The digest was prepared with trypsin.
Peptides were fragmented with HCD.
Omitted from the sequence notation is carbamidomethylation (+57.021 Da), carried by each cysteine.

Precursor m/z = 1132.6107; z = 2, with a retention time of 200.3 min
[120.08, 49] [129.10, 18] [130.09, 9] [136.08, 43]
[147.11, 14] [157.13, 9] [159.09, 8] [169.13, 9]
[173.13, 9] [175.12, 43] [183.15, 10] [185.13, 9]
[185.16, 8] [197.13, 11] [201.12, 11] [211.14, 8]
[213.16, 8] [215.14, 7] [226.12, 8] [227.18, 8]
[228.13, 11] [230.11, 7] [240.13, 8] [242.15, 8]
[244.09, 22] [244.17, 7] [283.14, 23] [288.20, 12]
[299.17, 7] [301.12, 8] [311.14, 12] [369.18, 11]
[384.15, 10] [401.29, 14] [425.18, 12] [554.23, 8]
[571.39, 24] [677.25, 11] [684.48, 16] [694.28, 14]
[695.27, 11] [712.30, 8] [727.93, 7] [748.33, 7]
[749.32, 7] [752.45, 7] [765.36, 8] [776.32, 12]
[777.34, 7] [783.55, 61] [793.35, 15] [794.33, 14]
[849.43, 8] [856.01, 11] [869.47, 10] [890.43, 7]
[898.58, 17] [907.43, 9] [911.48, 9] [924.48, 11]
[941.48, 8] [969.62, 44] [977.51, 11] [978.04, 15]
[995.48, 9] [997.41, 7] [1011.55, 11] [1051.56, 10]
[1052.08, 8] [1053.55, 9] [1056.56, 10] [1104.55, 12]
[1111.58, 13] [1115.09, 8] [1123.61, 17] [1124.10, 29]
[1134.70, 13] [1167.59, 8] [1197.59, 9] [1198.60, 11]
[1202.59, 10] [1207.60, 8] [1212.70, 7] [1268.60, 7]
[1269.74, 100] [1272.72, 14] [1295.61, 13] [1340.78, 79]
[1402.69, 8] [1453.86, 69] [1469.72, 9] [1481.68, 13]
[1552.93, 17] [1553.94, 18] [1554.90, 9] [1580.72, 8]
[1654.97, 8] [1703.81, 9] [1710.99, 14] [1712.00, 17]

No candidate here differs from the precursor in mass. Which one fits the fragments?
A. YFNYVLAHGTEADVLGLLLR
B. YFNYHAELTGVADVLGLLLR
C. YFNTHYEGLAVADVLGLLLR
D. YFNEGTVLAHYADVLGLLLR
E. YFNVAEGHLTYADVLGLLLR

D, peptide YFNEGTVLAHYADVLGLLLR. Per candidate, the matched b and y ions number 13 for A, 13 for B, 13 for C, 21 for D and 13 for E.

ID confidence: 0.99
Fragment ions: 175.12: y1+, 288.20: y2+, 401.29: y3+, 571.39: y5+, 684.48: y6+, 783.55: y7+, 898.58: y8+, 969.62: y9+, 1269.74: y11+, 1340.78: y12+, 1453.86: y13+, 1552.93: y14+, 1710.99: y16+, 856.01: y16++, 311.14: b2+, 425.18: b3+, 554.23: b4+, 712.30: b6+, 995.48: b9+, 1295.61: b11+, 1481.68: b13+, 694.28: b6-H2O+, 695.27: b6-NH3+, 793.35: b7-H2O+, 794.33: b7-NH3+, 907.43: b8-NH3+, 283.14: a2+, 1123.61: prec-H2O++, 1124.10: prec-NH3++, 157.13: internal-LA-CO, 173.13: internal-TV-CO, 185.13: internal-LA, 185.16: internal-VL-CO, 201.12: internal-TV, 213.16: internal-VL, 227.18: internal-LL, 244.09: internal-NE, 301.12: internal-NEG, 120.08: imm(F), 136.08: imm(Y), 1553.94: y14+ isotope, 1712.00: y16+ isotope